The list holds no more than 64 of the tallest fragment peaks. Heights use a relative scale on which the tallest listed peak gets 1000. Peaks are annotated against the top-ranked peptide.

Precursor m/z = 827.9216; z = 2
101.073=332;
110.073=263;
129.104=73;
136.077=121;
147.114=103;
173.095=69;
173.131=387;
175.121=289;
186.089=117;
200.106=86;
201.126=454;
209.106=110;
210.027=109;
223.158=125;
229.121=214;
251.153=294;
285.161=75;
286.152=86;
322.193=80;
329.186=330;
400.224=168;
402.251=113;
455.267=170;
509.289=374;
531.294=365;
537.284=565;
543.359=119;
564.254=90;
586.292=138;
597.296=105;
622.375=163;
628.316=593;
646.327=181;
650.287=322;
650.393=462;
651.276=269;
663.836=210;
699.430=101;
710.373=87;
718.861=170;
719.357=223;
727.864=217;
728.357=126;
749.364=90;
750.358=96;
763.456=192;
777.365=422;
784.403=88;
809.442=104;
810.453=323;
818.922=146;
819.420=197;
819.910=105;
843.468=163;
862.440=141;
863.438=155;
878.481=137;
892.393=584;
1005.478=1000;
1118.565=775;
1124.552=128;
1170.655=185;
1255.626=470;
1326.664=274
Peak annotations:
y1 +R: 175.121
y3 +VQ: 402.251
y4 +E: 531.294
y5 +D: 646.327
y6 +M: 777.365
y7 +D: 892.393
y8 +I: 1005.478
y9 +L: 1118.565
y10 +H: 1255.626
y10++: 628.316
y11 +A: 1326.664
y11++: 663.836
y12++ +Q: 727.864
y13++ +L: 784.403
b2 +SL: 201.126
b3 +Q: 329.186
b4 +A: 400.224
b5 +H: 537.284
b7 +LI: 763.456
b8 +D: 878.481
b10 +MD: 1124.552
y2-NH3: 286.152
y12-H2O++: 718.861
y12-NH3++: 719.357
a2: 173.131
a5: 509.289
p-H2O++: 818.922
QA internal: 200.106
AH internal: 209.106
HL-CO internal: 223.158
ID internal: 229.121
HL internal: 251.153
AHL internal: 322.193
imm Q: 101.073
imm H: 110.073
p-H2O++ M+1: 819.420
Candidate peptides:
1) SLQAHLIDMDEVQR, very strong
Chemical formula: C69H115N21O24S | Precursor mass error: +8.6 ppm | Backbone bonds with an ion: 12 of 13 | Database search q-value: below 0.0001 | Residues the ladder does not order: V12-Q13

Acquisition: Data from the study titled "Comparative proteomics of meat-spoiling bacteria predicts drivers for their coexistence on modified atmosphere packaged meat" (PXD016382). The sample: material: bacterial cells; medium: meat simulation medium; time: exponential growth phase. The digesting enzyme was trypsin. Tandem mass spectra were obtained on Q Exactive HF-X by means of HCD fragmentation.